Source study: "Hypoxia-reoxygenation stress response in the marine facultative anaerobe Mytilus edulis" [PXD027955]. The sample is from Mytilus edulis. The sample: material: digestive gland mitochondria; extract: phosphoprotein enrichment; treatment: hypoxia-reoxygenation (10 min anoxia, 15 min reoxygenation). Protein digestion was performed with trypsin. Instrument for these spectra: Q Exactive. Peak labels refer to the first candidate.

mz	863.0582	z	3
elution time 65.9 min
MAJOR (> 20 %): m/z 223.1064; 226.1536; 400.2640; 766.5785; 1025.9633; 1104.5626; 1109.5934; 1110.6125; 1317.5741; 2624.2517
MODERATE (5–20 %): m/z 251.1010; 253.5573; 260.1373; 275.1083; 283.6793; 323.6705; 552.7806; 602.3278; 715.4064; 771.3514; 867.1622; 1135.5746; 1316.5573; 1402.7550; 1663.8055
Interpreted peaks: 400.2640 y3, 602.3278 y5, 715.4064 y6, 1104.5626 y10, 552.7806 y10^2, 251.1010 b2, 223.1064 a2
Suggested sequence: SYTWSGENESENVSQSSISDKPR
Chance of being right: 60%
Competing matches: anything else, 40%
Neutral mass: 2586.153 Da